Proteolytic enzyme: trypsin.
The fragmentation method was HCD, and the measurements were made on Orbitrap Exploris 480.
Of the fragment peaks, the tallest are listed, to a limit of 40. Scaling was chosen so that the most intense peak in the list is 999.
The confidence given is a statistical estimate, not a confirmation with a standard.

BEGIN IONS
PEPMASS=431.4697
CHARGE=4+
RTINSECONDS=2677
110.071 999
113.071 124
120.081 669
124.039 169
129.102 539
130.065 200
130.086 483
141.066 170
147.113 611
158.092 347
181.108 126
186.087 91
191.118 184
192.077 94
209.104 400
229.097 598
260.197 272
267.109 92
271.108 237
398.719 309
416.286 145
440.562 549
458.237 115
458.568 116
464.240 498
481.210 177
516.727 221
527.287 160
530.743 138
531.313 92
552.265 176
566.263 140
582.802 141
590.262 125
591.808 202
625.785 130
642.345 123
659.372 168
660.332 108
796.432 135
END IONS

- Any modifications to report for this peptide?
  Modifications to report: none.

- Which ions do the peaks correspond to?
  [(147.113, "y1"), (260.197, "y2"), (416.286, "y4"), (531.313, "y5"), (659.372, "y6"), (796.432, "y7"), (398.719, "y7++"), (527.287, "y10++"), (591.808, "y11++"), (440.562, "y12+++"), (464.240, "y13+++"), (186.087, "b2"), (129.102, "y1-H2O"), (130.086, "y1-NH3"), (642.345, "y6-NH3"), (582.802, "y11-H2O++"), (158.092, "a2"), (181.108, "AH-CO internal"), (209.104, "AH internal"), (267.109, "HE internal"), (110.071, "imm(H)"), (120.081, "imm(F)")]

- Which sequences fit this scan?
  #1 NAFAHESGIHQDGVLK | 0.99

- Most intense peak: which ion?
  It is imm(H) at m/z 110.071: the immonium ion of histidine.

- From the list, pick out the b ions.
  b2.

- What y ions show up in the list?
  y1, y2, y4, y5, y6, y7, y10, y11, y12 and y13.